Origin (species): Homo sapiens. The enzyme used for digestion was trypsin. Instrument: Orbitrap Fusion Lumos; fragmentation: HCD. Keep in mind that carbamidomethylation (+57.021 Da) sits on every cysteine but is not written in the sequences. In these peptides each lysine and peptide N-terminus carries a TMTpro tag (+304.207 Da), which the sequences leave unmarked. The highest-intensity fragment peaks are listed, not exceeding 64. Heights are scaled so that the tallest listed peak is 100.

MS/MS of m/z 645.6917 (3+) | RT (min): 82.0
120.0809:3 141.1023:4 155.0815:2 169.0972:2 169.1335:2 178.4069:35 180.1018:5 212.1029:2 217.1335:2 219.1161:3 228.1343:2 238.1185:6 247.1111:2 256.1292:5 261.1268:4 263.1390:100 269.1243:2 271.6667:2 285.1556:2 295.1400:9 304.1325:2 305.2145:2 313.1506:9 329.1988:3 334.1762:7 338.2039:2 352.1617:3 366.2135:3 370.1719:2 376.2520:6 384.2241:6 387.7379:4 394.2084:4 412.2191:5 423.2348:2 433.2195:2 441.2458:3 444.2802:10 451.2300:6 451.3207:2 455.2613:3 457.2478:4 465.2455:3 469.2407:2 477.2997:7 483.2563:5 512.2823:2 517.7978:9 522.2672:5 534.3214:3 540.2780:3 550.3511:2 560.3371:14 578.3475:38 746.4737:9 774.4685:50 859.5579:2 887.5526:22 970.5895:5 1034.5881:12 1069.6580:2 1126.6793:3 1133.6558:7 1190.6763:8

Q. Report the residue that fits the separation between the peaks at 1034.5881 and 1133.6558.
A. Taking the difference yields 99.0677, in agreement with valine (V), residue mass 99.0684.

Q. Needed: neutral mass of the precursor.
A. The value is 1934.053 Da, the product of (m/z − 1.00728) and 3.

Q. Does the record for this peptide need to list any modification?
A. Yes. Modification(s): oxidation on M7.

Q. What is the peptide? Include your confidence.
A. ATTPVIM[+15.9949]VGPGTGVAPF
ID confidence: secure, 99%

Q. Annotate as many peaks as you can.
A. y2 263.1390; b5 774.4685; b3 578.3475; b6 887.5526; b3-H2O 560.3371; b7 1034.5881; a5 746.4737; int. GPGT 313.1506; b9 1190.6763; y3 334.1762; b2 477.2997; b8 1133.6558; int. PGT-H2O 238.1185; b1 376.2520; int. PGTGVA 483.2563; int. PGTGV 412.2191; b7-CH4SO 970.5895; int. PGT 256.1292; int. PVIM[+15.9949] 457.2478; int. IM[+15.9949] 261.1268; int. AP-CO 141.1023; b9-CH4SO 1126.6793; immonium F 120.0809; int. M[+15.9949]V-CO 219.1161; b8-CH4SO 1069.6580; int. M[+15.9949]VG 304.1325; int. GPG 212.1029; int. M[+15.9949]V 247.1111; a3 550.3511; a6 859.5579; int. GP 155.0815; int. GVA 228.1343; int. AP 169.0972; intact tag 305.2145

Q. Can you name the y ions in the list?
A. y2 and y3.

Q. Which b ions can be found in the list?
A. b1, b2, b3, b5, b6, b7, b8 and b9.

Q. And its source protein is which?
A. NADPH--cytochrome P450 reductase (POR, P16435), residues 524 to 540.